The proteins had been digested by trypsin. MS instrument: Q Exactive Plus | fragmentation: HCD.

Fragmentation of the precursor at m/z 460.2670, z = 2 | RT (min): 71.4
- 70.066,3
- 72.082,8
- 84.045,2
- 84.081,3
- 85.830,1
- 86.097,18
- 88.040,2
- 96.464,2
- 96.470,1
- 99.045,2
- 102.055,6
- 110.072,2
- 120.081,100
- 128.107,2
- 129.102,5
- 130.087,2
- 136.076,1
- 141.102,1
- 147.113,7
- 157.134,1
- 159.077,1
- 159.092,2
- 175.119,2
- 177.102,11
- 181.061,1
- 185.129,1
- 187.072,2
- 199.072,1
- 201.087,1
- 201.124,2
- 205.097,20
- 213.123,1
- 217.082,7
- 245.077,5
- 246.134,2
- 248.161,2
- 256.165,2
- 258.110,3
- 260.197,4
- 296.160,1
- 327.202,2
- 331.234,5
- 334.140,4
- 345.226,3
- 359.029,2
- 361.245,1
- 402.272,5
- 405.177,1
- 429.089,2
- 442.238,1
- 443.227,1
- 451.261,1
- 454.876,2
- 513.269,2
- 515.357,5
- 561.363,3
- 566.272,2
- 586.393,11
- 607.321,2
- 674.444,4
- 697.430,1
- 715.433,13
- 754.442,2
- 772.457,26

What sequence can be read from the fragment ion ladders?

Charge 2+ and m/z 460.2670 put the neutral mass of the precursor at 918.519 Da.

y ladder as read from the C-terminus, with water plus a proton (19.018) as the base:
y1 147.113: +128.095 = K
y2 260.197: +113.084 = L/I
y3 331.234: +71.037 = A
y4 402.272: +71.038 = A
y5 515.357: +113.085 = L/I
y6 586.393: +71.036 = A
y7 715.433: +129.040 = E
y8 772.457: +57.024 = G
From the final y ion to the whole peptide (MH+): 147.07 = F

b ions, from the N-terminus, starting at a proton (1.007):
b2 205.097: +204.090 = a gap consistent with F + G
b3 334.140: +129.043 = E
b4 405.177: +71.037 = A

Peptide match FGEALAALK; calc. mass 918.517 Da. The mass differences alone cannot distinguish L from I.

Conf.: confident
Peak assignments:
147.113	y1
260.197	y2
331.234	y3
402.272	y4
515.357	y5
586.393	y6
715.433	y7
772.457	y8
205.097	b2
334.140	b3
405.177	b4
129.102	y1-H2O
130.087	y1-NH3
697.430	y7-H2O
754.442	y8-H2O
177.102	a2
451.261	prec-H2O++
157.134	int AL-CO
159.077	int GE-CO
185.129	int AL
187.072	int GE
201.087	int EA
256.165	int ALA
258.110	int GEA
327.202	int ALAA
84.045	imm(E-H2O)
84.081	imm(K-NH3)
86.097	imm(L/I)
102.055	imm(E)
120.081	imm(F)